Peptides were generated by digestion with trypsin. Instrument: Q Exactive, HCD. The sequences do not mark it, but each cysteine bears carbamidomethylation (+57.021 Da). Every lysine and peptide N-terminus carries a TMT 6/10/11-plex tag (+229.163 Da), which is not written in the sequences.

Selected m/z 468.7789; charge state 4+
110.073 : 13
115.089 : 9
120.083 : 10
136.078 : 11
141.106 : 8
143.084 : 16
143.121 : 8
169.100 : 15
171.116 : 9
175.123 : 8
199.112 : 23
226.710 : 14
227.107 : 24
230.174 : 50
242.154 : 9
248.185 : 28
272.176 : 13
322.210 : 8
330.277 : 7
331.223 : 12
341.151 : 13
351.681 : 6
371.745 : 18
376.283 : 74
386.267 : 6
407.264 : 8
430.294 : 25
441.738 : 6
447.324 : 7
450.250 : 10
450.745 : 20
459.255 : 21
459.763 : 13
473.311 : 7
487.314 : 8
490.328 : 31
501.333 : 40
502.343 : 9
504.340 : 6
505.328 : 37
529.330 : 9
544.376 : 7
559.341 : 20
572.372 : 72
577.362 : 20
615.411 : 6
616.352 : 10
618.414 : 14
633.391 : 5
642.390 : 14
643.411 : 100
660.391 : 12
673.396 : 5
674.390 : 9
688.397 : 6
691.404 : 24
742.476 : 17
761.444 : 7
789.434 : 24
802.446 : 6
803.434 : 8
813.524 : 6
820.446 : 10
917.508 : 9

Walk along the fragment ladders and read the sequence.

The precursor's neutral mass is 1871.086 Da, given m/z 468.7789 and charge 4+.

y series from the C-terminal end, starting value H2O + H+ (19.018):
y1 376.283: +357.265 = K(+229.16)
y2 490.328: +114.045 = N
y3 577.362: +87.034 = S
y4 691.404: +114.042 = N
y5 820.446: +129.042 = E
y6 917.508: +97.062 = P
From the last y ion to the intact peptide (MH+): 954.59 = a gap, not read here

b series (read from the N-terminus; start 1.007, a proton):
b1 331.223: +330.216 = T with the terminal +229.16
b2 430.294: +99.071 = V
b3 501.333: +71.039 = A
b4 572.372: +71.039 = A
b5 643.411: +71.039 = A
b6 742.476: +99.065 = V
b7 813.524: +71.048 = A

Given the precursor mass, the b ion at 813.524 and the y ion at 917.508 break bonds that are 142.07 apart: tentatively A + A

Combined: TVAAAVA[142.07 Da]PENSNK. These steps give only the mass of each gap.

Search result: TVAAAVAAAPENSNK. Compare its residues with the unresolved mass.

The gap of 142.07 is AA, calculated 142.074.
The peptide's calculated mass is 1871.052 Da.

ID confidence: near certain, 99%
Fragment annotation:
115.089: internal-AA-CO
141.106: internal-AP-CO
143.084: internal-AA
143.121: internal-VA-CO
169.100: internal-AP
171.116: internal-VA
199.112: internal-PE-CO
227.107: internal-PE
230.174: cleaved tag
242.154: internal-VAA
331.223: b1
341.151: internal-PEN
376.283: y1
430.294: b2
450.250: y6-H2O²⁺
450.745: y6-NH3²⁺
459.255: y6²⁺
459.763: y6²⁺ 13C
490.328: y2
501.333: b3
502.343: b3 13C
544.376: a4
572.372: b4
577.362: y3
615.411: a5
643.411: b5
673.396: y4-H2O
691.404: y4
742.476: b6
802.446: y5-H2O
813.524: b7
820.446: y5
917.508: y6